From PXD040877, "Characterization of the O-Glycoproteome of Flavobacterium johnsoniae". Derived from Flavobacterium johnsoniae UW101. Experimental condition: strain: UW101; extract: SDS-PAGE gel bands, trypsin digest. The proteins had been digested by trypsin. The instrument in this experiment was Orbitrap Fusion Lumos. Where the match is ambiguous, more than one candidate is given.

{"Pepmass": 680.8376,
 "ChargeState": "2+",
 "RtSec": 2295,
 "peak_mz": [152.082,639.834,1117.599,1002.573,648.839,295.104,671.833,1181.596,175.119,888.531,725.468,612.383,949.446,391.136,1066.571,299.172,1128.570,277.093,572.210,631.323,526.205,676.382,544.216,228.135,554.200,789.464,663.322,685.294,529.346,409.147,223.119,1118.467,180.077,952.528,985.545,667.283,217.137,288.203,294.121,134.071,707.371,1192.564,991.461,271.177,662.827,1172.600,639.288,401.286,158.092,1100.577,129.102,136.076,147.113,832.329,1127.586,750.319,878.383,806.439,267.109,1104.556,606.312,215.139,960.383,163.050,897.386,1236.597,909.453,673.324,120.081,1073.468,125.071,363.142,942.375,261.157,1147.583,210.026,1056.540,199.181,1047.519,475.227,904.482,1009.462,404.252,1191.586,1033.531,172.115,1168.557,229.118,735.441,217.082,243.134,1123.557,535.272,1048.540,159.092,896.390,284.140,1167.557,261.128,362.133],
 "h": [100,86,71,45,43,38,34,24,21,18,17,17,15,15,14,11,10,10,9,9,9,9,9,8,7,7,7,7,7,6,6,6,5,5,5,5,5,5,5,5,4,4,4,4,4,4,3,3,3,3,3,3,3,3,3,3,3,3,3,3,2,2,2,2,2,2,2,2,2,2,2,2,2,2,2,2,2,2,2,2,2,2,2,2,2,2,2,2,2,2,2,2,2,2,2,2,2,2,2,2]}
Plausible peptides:
* (+42.01)-HDNYLM(+15.99)QLLR - 0.80
Measured neutral mass: 1359.661 Da
Peak labels: 175.119 y1, 288.203 y2, 401.286 y3, 529.346 y4, 676.382 y5, 789.464 y6, 952.528 y7, 1066.571 y8, 1181.596 y9, 180.077 b1, 295.104 b2, 409.147 b3, 572.210 b4, 685.294 b5, 832.329 b6, 960.383 b7, 1073.468 b8, 158.092 y1-NH3, 271.177 y2-NH3, 612.383 y5-CH4SO, 725.468 y6-CH4SO, 888.531 y7-CH4SO, 1002.573 y8-CH4SO, 1117.599 y9-CH4SO, 277.093 b2-H2O, 391.136 b3-H2O, 554.200 b4-H2O, 667.283 b5-H2O, 896.390 b7-CH4SO, 942.375 b7-H2O, 152.082 a1, 267.109 a2, 544.216 a4, 648.839 prec-CH4SO²⁺, 671.833 prec-H2O²⁺, 261.128 int. LM(+15.99), 136.076 imm Y